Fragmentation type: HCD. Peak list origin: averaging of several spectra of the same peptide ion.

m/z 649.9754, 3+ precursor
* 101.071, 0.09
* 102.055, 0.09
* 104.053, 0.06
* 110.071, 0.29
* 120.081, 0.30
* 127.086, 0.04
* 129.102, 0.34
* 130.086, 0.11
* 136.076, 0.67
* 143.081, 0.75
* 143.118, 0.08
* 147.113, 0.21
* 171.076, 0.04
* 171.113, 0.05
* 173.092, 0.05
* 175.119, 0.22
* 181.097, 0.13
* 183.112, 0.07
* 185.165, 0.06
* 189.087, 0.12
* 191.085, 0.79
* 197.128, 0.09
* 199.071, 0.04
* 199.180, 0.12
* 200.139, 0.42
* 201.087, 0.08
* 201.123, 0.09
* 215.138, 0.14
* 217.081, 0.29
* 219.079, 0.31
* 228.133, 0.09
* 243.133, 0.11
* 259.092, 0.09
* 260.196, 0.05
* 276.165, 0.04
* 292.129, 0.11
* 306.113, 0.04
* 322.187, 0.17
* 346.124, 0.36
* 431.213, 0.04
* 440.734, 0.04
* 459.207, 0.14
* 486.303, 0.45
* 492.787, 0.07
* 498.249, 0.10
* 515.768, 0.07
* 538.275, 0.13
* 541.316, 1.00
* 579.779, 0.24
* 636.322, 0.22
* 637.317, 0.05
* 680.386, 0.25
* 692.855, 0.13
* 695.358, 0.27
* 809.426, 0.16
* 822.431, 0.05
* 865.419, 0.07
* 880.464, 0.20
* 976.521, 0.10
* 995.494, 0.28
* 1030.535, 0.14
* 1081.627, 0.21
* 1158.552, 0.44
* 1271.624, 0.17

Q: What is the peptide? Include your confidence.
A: SMSEEIIYDAEGHPLTR
Confidence: 0.99
Competing matches: nothing close

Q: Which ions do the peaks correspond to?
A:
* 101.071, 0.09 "?"
* 102.055, 0.09 "E immonium"
* 104.053, 0.06 "M immonium"
* 110.071, 0.29 "H immonium"
* 120.081, 0.30 "?"
* 127.086, 0.04 "?"
* 129.102, 0.34 "?"
* 130.086, 0.11 "?"
* 136.076, 0.67 "Y immonium"
* 143.081, 0.75 "?"
* 143.118, 0.08 "?"
* 147.113, 0.21 "?"
* 171.076, 0.04 "?"
* 171.113, 0.05 "?"
* 173.092, 0.05 "int AE-CO"
* 175.119, 0.22 "y(1)"
* 181.097, 0.13 "?"
* 183.112, 0.07 "?"
* 185.165, 0.06 "?"
* 189.087, 0.12 "int SE-CO"
* 191.085, 0.79 "a(2)"
* 197.128, 0.09 "int LT-H2O"
* 199.071, 0.04 "int SE-H2O"
* 199.180, 0.12 "?"
* 200.139, 0.42 "?"
* 201.087, 0.08 "int AE"
* 201.123, 0.09 "?"
* 215.138, 0.14 "int LT"
* 217.081, 0.29 "int SE"
* 219.079, 0.31 "b(2)"
* 228.133, 0.09 "?"
* 243.133, 0.11 "int EI"
* 259.092, 0.09 "int EE"
* 260.196, 0.05 "?"
* 276.165, 0.04 "y(2)"
* 292.129, 0.11 "?"
* 306.113, 0.04 "b(3)"
* 322.187, 0.17 "?"
* 346.124, 0.36 "int SEE"
* 431.213, 0.04 "?"
* 440.734, 0.04 "y(8)^2+"
* 459.207, 0.14 "int SEEI"
* 486.303, 0.45 "y(4)"
* 492.787, 0.07 "?"
* 498.249, 0.10 "y(9)^2+"
* 515.768, 0.07 "?"
* 538.275, 0.13 "?"
* 541.316, 1.00 "?"
* 579.779, 0.24 "y(10)^2+"
* 636.322, 0.22 "y(11)^2+"
* 637.317, 0.05 "?"
* 680.386, 0.25 "y(6)"
* 692.855, 0.13 "y(12)^2+"
* 695.358, 0.27 "?"
* 809.426, 0.16 "y(7)"
* 822.431, 0.05 "?"
* 865.419, 0.07 "y(15)^2+"
* 880.464, 0.20 "y(8)"
* 976.521, 0.10 "?"
* 995.494, 0.28 "y(9)"
* 1030.535, 0.14 "?"
* 1081.627, 0.21 "?"
* 1158.552, 0.44 "y(10)"
* 1271.624, 0.17 "y(11)"